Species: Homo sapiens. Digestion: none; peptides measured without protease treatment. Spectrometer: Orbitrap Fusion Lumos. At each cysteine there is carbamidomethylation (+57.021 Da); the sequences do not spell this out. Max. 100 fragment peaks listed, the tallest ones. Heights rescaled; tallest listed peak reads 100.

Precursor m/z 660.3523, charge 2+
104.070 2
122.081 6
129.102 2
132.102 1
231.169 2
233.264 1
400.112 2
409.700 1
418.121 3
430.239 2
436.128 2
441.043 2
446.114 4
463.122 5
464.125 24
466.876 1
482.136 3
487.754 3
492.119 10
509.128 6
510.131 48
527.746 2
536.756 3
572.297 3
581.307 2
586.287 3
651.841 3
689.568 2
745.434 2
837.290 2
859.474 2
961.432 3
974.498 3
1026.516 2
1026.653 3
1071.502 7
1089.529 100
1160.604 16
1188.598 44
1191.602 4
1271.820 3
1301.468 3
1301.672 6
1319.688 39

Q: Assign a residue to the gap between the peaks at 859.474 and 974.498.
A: Gap of 115.024 observed, consistent with residue mass 115.027 for aspartate (D).

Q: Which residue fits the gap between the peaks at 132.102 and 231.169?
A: The residue mass of valine (V) is 99.068, which matches the gap of 99.067.

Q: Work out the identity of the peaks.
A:
b9 1089.529
b10 1188.598
precursor 1319.688
a10 1160.604
y10 1191.602
b8++ 487.754
b10-NH3++ 586.287
b9-NH3++ 536.756
b8 974.498
precursor-NH3++ 651.841
b6 745.434
b7 859.474
y2 231.169
b7++ 430.239
y1 132.102

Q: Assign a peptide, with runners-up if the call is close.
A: KPRLSYNDDVL
Certainty: 99%
Close rivals: nothing close

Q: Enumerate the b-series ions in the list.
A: b6, b7, b8, b9 and b10.

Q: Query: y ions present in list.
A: y1, y2 and y10.

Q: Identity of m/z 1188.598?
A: The peak at m/z 1188.598 is assigned to b10, which represents the first 10 residues (KPRLSYNDDV), charge 1+.

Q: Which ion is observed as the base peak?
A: m/z 1089.529 corresponds to b9, i.e. the first 9 residues (KPRLSYNDD), charge 1+.